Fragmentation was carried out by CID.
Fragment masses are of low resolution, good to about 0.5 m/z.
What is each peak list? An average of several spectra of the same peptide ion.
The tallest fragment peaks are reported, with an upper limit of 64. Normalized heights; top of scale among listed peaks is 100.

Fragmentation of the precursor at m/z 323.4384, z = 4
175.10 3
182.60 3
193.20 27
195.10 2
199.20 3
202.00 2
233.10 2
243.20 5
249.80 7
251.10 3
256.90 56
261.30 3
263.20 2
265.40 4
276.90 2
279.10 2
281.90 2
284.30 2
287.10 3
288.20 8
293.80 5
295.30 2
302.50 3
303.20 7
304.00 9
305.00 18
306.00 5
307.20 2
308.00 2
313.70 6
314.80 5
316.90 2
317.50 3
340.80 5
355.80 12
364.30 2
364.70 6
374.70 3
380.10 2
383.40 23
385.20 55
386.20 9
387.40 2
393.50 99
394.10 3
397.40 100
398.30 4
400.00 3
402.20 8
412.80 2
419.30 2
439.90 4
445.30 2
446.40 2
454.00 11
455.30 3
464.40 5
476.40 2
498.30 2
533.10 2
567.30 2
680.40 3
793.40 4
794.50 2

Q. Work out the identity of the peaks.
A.
y1: 175.10
y3 2+: 193.20
a2: 199.20
y2: 288.20
y7-H2O 3+: 304.00
y8 3+: 355.80
b3: 364.30
y3: 385.20
y3 isotope: 386.20
y9 3+: 393.50
b6 2+: 397.40
b7 2+: 454.00
y7 2+: 464.40
b6: 793.40
b6 isotope: 794.50

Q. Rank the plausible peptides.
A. LIHEYHIPLR [secure]

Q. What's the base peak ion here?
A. You are looking at b6 2+ at m/z 397.40, which corresponds to the first 6 residues (LIHEYH), charge 2+.